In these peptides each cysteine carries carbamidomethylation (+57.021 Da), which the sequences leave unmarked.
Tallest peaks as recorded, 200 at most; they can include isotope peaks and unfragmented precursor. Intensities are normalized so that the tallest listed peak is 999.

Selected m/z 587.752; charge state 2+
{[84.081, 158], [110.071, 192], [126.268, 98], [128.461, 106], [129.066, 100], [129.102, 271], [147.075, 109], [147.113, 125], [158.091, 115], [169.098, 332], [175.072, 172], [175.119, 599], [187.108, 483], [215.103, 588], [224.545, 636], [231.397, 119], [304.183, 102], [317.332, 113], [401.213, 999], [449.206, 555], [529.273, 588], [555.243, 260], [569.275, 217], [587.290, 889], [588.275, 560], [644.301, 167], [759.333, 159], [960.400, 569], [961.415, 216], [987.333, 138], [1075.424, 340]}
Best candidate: VDSNDDQPER (secure, 99%)
Modified residues: none; Elemental formula: C45H71N15O22; Theoretical neutral mass: 1173.4898 Da; Intensity explained: 46%; Bonds covered: 7 of 9; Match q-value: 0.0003; Protein: Sporulation protein RMD1 (RMD1, Q03441); Protein positions: 2-11; Protein's organism: Saccharomyces cerevisiae; Measured neutral mass: 1173.489 Da; Residues whose order the peaks leave open: S3-N4, P8-E9
Ions assigned: 158.09 y1-NH3; 175.12 y1; 187.11 a2; 215.10 b2; 401.21 y3; 529.27 y4; 644.30 y5; 759.33 y6; 960.40 y8; 1075.42 y9

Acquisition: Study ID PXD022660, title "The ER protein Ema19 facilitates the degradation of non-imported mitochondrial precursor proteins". The study covers Chlamydomonas reinhardtii and Saccharomyces cerevisiae. Recorded for this sample: material: cell lysate; medium: full medium with 2% glucose; extract: GFP-Trap co-immunoprecipitation, on-bead tryptic digest. Digestion enzyme: trypsin. Spectra from Q Exactive HF. Fragment m/z values are singly charged equivalents where a charge could be assigned, and as recorded otherwise.